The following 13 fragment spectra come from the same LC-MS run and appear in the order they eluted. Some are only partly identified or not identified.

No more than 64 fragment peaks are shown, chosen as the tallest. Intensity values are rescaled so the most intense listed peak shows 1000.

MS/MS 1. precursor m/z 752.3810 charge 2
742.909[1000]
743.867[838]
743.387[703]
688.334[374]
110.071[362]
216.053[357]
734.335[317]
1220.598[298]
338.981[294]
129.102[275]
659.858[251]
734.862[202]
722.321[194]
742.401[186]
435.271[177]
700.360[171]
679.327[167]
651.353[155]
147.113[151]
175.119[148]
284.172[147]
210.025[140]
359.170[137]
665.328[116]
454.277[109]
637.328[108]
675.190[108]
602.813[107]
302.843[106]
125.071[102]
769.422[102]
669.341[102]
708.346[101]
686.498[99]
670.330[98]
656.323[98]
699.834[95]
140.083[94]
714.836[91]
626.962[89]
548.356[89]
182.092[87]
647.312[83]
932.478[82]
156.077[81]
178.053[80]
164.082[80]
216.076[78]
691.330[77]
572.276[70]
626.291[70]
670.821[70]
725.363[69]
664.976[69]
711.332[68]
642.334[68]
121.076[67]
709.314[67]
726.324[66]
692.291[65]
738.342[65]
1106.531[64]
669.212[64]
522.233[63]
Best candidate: SDRPTVIYSSNHK, probability 99%
Elemental formula: C64H102N20O22
Specificity: one end was not made by the enzyme
Peak labels: 147.113 [y(1)]; 284.172 [y(2)]; 572.276 [y(5)]; 651.353 [y(11)++]; 359.170 [b(3)]; 769.422 [b(7)]; 932.478 [b(8)]; 1106.531 [b(10)]; 1220.598 [b(11)]; 679.327 [b(12)++]; 129.102 [y(1)-H2O]; 642.334 [y(11)-H2O++]; 700.360 [y(12)-NH3++]; 670.330 [b(12)-H2O++]; 670.821 [b(12)-NH3++]; 743.387 [parent-H2O++]; 743.867 [parent-NH3++]; 454.277 [int(RPTV)]; 110.071 [imm. H]

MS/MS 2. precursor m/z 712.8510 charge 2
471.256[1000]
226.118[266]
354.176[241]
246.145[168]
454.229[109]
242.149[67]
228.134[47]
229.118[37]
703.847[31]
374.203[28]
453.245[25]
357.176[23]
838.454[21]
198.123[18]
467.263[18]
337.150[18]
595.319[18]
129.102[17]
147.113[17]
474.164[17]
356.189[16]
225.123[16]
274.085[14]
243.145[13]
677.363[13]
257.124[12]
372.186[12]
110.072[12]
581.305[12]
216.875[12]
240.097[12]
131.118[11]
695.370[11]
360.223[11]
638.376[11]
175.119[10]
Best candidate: [Acetyl]-AC[Carbamidomethyl]AELHQNVNVK, probability 40%
Peak labels: 147.113 [y(1)]; 360.223 [y(3)]; 838.454 [y(7)]; 274.085 [b(2)]; 474.164 [b(4)]; 129.102 [y(1)-H2O]; 703.847 [parent-H2O++]; 110.072 [imm. H]

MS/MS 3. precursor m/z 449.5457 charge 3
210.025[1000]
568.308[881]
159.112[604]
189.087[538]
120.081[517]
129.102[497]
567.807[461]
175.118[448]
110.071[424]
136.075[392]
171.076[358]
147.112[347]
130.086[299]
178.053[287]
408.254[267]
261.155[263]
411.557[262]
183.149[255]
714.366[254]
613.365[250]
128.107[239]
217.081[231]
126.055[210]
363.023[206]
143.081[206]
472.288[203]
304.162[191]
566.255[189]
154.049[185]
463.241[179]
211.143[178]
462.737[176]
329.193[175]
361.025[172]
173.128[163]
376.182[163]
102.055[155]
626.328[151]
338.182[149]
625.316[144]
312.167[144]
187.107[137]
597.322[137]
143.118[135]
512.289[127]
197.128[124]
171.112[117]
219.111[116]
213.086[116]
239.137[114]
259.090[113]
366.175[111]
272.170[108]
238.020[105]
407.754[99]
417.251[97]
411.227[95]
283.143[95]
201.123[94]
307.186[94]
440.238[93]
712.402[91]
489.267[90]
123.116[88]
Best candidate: SEEEFVHIN[Deamidated]NK, probability 85%; or SEEEFVHINN[Deamidated]K, probability 5%
Elemental formula: C58H87N15O22
Peak labels, assuming the first: 147.112 [y(1)]; 261.155 [y(2)]; 376.182 [y(3)]; 489.267 [y(4)]; 626.328 [y(5)]; 217.081 [b(2)]; 129.102 [y(1)-H2O]; 130.086 [y(1)-NH3]; 189.087 [a(2)]; 366.175 [int(HIN[Deamidated])]; 102.055 [imm. E]; 110.071 [imm. H]; 120.081 [imm. F]

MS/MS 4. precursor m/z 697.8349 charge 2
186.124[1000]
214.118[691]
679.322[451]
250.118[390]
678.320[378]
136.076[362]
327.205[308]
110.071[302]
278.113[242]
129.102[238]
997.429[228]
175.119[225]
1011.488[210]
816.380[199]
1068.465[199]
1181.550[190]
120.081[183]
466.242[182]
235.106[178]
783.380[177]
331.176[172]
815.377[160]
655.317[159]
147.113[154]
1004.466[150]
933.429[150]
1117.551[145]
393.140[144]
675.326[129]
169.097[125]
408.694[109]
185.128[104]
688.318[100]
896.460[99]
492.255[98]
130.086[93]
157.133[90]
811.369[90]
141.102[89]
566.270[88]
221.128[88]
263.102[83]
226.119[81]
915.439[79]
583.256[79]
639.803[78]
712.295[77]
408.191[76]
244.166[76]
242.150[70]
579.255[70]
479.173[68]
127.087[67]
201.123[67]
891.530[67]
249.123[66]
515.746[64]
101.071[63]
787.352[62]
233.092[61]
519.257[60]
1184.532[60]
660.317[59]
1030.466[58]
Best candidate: NVLAGEVEM[Oxidation]SW[Oxidation]K, probability 75%
Peak labels: 147.113 [y(1)]; 583.256 [y(4)]; 712.295 [y(5)]; 811.369 [y(6)]; 997.429 [y(8)]; 1068.465 [y(9)]; 1181.550 [y(10)]; 214.118 [b(2)]; 327.205 [b(3)]; 129.102 [y(1)-H2O]; 130.086 [y(1)-NH3]; 331.176 [y(2)-H2O]; 519.257 [y(4)-CH4SO]; 933.429 [y(8)-CH4SO]; 1004.466 [y(9)-CH4SO]; 1117.551 [y(10)-CH4SO]; 186.124 [a(2)]; 242.150 [int(LAG)]

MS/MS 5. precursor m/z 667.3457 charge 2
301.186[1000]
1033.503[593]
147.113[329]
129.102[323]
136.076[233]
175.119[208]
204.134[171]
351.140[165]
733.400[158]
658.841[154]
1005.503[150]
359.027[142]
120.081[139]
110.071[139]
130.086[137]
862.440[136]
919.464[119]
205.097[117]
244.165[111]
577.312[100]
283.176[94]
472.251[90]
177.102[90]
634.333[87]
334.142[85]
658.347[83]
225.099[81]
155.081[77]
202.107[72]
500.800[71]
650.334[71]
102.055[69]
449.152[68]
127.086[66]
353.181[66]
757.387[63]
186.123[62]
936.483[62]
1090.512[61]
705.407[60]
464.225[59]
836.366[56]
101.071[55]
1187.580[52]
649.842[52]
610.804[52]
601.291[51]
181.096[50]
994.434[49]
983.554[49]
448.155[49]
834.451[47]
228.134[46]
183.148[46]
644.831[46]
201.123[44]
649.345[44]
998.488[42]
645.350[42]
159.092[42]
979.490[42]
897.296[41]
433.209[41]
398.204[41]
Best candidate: RGDIIGVEGNPGK, carrying a sodium ion in place of a proton (+21.982 Da) at an undetermined site, probability 90%
Peak labels: 147.113 [y(1)]; 204.134 [y(2)]; 301.186 [y(3)]; 472.251 [y(5)]; 601.291 [y(6)]; 757.387 [y(8)]; 983.554 [y(10)]; 351.140 [b(3)]; 464.225 [b(4)]; 577.312 [b(5)]; 634.333 [b(6)]; 733.400 [b(7)]; 862.440 [b(8)]; 919.464 [b(9)]; 1033.503 [b(10)]; 1187.580 [b(12)]; 129.102 [y(1)-H2O]; 130.086 [y(1)-NH3]; 186.123 [y(2)-H2O]; 283.176 [y(3)-H2O]; 398.204 [y(4)-NH3]; 705.407 [a(7)]; 834.451 [a(8)]; 658.347 [parent-H2O++]; 658.841 [parent-NH3++]; 127.086 [int(PG-CO)]; 155.081 [int(PG)]; 102.055 [imm. E]

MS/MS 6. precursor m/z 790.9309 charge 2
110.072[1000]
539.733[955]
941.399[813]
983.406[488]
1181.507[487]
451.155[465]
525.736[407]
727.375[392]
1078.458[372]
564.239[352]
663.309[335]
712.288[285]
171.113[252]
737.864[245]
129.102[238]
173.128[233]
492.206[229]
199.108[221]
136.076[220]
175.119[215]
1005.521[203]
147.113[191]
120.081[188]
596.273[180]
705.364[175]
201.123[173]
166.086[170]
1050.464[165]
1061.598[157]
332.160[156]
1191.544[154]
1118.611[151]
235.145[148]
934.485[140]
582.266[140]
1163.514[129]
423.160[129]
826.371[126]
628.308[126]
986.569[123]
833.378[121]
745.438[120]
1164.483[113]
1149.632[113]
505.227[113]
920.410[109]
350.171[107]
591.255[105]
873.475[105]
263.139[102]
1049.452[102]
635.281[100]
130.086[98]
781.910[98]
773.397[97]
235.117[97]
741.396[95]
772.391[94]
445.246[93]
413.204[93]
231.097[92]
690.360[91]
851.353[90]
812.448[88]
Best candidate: VYSILASTLKD[Carbamidomethyl]EGK, probability 25%; or VYSILASTLKDE[Carbamidomethyl]GK, probability 15%
Peak labels, assuming the first: 147.113 [y(1)]; 505.227 [y(4)]; 934.485 [y(8)]; 1005.521 [y(9)]; 1118.611 [y(10)]; 741.396 [y(13)++]; 263.139 [b(2)]; 350.171 [b(3)]; 129.102 [y(1)-H2O]; 130.086 [y(1)-NH3]; 332.160 [b(3)-H2O]; 445.246 [b(4)-H2O]; 235.145 [a(2)]; 136.076 [imm. Y]

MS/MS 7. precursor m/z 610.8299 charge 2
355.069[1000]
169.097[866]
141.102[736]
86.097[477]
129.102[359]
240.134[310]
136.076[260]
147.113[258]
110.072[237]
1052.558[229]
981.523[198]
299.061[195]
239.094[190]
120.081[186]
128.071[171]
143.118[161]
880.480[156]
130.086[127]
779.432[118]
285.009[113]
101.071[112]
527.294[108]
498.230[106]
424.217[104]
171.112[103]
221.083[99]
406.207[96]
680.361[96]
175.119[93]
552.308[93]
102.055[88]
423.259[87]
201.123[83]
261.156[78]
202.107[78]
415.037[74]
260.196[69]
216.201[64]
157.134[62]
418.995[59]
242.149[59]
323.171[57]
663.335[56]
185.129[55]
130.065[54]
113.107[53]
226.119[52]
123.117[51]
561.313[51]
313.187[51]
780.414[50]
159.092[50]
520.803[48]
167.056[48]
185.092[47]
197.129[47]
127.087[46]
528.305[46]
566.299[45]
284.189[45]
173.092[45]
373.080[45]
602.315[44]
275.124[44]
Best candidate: [Delta:H(2)C(2)]-AAATTVQEYLK, probability 80%
Peak labels: 147.113 [y(1)]; 260.196 [y(2)]; 423.259 [y(3)]; 552.308 [y(4)]; 680.361 [y(5)]; 779.432 [y(6)]; 880.480 [y(7)]; 981.523 [y(8)]; 1052.558 [y(9)]; 169.097 [b(2)]; 240.134 [b(3)]; 129.102 [y(1)-H2O]; 130.086 [y(1)-NH3]; 663.335 [y(5)-NH3]; 323.171 [b(4)-H2O]; 424.217 [b(5)-H2O]; 141.102 [a(2)]; 602.315 [parent-NH3++]; 173.092 [int(AT)]; 201.123 [int(TV)]; 86.097 [imm. L/I]; 101.071 [imm. Q]; 102.055 [imm. E]; 136.076 [imm. Y]

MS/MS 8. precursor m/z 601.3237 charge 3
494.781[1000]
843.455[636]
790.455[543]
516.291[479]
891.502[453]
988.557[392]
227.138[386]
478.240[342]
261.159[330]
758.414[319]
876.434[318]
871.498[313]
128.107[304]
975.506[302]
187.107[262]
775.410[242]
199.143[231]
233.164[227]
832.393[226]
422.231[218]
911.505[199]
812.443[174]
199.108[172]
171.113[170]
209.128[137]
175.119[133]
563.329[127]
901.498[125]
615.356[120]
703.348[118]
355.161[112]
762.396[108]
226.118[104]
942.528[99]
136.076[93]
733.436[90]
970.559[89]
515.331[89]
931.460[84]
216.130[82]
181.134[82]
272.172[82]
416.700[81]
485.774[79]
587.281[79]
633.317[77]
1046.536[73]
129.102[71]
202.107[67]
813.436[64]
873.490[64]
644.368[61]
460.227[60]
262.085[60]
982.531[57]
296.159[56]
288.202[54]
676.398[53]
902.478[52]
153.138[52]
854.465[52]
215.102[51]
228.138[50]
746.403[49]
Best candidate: [Acetyl]-HQGLPQEVLNENLLR, probability 85%
Elemental formula: C78H128N24O25
Peak labels: 175.119 [y(1)]; 288.202 [y(2)]; 515.331 [y(4)]; 644.368 [y(5)]; 758.414 [y(6)]; 871.498 [y(7)]; 970.559 [y(8)]; 478.240 [b(4)]; 703.348 [b(6)]; 832.393 [b(7)]; 416.700 [b(7)++]; 931.460 [b(8)]; 854.465 [y(7)-NH3]; 460.227 [b(4)-H2O]

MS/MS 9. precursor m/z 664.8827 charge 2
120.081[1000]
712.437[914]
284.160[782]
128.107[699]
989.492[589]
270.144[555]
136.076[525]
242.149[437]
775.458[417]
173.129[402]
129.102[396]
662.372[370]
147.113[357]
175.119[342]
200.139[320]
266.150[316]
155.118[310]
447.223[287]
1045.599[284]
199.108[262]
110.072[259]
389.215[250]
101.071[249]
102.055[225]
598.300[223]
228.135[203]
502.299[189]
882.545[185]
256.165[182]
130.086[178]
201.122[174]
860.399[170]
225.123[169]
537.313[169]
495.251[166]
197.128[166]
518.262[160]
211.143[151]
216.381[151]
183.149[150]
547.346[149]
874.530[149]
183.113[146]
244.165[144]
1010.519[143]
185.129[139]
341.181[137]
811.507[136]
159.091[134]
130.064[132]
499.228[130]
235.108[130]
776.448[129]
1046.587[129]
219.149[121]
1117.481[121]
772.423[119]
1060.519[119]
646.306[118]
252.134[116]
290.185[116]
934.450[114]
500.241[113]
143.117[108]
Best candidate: [Acetyl]-LQYAVPIINQK, probability 85%
Elemental formula: C62H101N15O17
Peak labels: 147.113 [y(1)]; 389.215 [y(3)]; 502.299 [y(4)]; 712.437 [y(6)]; 811.507 [y(7)]; 882.545 [y(8)]; 1045.599 [y(9)]; 284.160 [b(2)]; 447.223 [b(3)]; 518.262 [b(4)]; 129.102 [y(1)-H2O]; 130.086 [y(1)-NH3]; 266.150 [b(2)-H2O]; 128.107 [a(1)]; 256.165 [a(2)]; 101.071 [imm. Q]; 136.076 [imm. Y]

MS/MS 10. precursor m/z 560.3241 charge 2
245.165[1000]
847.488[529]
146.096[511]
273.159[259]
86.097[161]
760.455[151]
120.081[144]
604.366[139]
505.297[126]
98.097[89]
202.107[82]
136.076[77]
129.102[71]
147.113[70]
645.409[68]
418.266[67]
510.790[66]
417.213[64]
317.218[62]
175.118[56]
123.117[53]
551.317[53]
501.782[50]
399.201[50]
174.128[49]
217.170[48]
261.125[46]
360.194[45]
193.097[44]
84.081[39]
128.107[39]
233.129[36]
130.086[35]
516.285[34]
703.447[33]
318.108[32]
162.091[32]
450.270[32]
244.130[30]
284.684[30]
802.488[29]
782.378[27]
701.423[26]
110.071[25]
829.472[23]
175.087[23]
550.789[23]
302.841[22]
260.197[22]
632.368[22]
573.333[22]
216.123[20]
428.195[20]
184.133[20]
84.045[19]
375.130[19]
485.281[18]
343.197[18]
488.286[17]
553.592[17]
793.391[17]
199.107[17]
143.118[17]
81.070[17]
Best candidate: [Delta:H(2)C(2)]-VFSGVVSTGLK, probability 75%
Peak labels: 147.113 [y(1)]; 260.197 [y(2)]; 317.218 [y(3)]; 418.266 [y(4)]; 505.297 [y(5)]; 604.366 [y(6)]; 760.455 [y(8)]; 847.488 [y(9)]; 273.159 [b(2)]; 360.194 [b(3)]; 417.213 [b(4)]; 516.285 [b(5)]; 129.102 [y(1)-H2O]; 130.086 [y(1)-NH3]; 829.472 [y(9)-H2O]; 399.201 [b(4)-H2O]; 98.097 [a(1)]; 245.165 [a(2)]; 488.286 [a(5)]; 551.317 [parent-H2O++]; 244.130 [int(SGV)]; 343.197 [int(SGVV)]; 84.081 [imm. K-NH3]; 86.097 [imm. L/I]; 120.081 [imm. F]

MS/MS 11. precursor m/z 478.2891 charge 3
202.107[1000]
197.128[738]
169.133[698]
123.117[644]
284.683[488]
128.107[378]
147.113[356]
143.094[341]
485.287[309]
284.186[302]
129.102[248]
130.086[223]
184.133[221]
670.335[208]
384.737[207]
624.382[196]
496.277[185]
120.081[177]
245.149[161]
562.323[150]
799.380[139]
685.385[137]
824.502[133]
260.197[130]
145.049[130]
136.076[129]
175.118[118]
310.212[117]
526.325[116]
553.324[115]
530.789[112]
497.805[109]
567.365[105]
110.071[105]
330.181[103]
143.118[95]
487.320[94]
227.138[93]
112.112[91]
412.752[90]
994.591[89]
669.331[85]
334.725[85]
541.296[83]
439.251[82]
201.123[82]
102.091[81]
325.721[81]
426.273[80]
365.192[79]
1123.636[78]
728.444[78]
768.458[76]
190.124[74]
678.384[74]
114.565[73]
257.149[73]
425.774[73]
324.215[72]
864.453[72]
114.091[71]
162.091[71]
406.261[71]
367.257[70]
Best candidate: [Delta:H(2)C(2)]-LGIEGLSLHNILK, probability 90%
Peak labels: 147.113 [y(1)]; 260.197 [y(2)]; 487.320 [y(4)]; 624.382 [y(5)]; 824.502 [y(7)]; 412.752 [y(7)++]; 994.591 [y(9)]; 497.805 [y(9)++]; 1123.636 [y(10)]; 562.323 [y(10)++]; 197.128 [b(2)]; 310.212 [b(3)]; 439.251 [b(4)]; 496.277 [b(5)]; 530.789 [b(10)++]; 129.102 [y(1)-H2O]; 130.086 [y(1)-NH3]; 553.324 [y(10)-H2O++]; 678.384 [b(7)-H2O]; 112.112 [a(1)]; 169.133 [a(2)]; 365.192 [int(LHN)]; 110.071 [imm. H]

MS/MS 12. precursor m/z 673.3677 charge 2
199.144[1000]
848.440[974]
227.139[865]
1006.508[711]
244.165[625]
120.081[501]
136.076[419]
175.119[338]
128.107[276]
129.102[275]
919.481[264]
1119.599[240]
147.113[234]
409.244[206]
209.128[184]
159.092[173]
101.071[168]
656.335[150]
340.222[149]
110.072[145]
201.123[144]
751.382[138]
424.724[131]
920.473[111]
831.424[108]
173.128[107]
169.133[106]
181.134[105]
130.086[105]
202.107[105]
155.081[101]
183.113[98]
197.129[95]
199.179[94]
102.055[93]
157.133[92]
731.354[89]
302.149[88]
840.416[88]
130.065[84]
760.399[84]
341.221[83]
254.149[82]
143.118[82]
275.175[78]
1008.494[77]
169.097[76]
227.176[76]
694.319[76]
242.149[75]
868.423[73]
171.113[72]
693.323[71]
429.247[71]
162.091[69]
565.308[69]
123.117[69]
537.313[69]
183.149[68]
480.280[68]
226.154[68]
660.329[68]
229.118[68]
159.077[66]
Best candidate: [Acetyl]-ALLSAPWYLNR, probability 85%
Elemental formula: C64H96N16O16
Peak labels: 175.119 [y(1)]; 565.308 [y(4)]; 751.382 [y(5)]; 848.440 [y(6)]; 424.724 [y(6)++]; 919.481 [y(7)]; 1006.508 [y(8)]; 1119.599 [y(9)]; 227.139 [b(2)]; 340.222 [b(3)]; 209.128 [b(2)-H2O]; 409.244 [b(4)-H2O]; 480.280 [b(5)-H2O]; 199.144 [a(2)]; 159.077 [int(SA)]; 169.097 [int(AP)]; 173.128 [int(LS-CO)]; 183.113 [int(LS-H2O)]; 199.179 [int(LL-CO)]; 201.123 [int(LS)]; 227.176 [int(LL)]; 136.076 [imm. Y]; 159.092 [imm. W]

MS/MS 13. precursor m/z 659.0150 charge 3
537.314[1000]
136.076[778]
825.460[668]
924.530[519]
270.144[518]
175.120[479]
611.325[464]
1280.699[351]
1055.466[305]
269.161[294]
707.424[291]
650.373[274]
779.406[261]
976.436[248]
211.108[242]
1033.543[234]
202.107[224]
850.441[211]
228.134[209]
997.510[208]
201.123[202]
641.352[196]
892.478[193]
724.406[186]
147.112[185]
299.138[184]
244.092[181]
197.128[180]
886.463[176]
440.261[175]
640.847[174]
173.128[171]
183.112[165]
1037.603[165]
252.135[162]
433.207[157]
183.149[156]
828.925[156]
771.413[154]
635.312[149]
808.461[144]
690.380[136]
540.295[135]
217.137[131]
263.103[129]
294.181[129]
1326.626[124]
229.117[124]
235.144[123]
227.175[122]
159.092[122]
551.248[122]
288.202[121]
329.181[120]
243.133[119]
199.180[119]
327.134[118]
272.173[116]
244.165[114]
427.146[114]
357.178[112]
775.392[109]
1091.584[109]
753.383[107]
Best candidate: [Acetyl]-LNYYVGGEIVTIAHLDR, probability 80%
Peak labels: 175.120 [y(1)]; 540.295 [y(4)]; 611.325 [y(5)]; 724.406 [y(6)]; 825.460 [y(7)]; 924.530 [y(8)]; 1037.603 [y(9)]; 1280.699 [y(12)]; 640.847 [y(12)++]; 690.380 [y(13)++]; 270.144 [b(2)]; 433.207 [b(3)]; 252.135 [b(2)-H2O]; 244.092 [int(GGE)]; 357.178 [int(GGEI)]; 136.076 [imm. Y]; 641.352 [y(12)++ isotope]

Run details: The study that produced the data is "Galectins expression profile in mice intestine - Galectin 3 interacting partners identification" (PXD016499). The sample derives from Mus musculus. Sample conditions: strain: C57BL/6; material: jejunum enterocytes. For digestion, trypsin was used. Note that fragmentation was by HCD.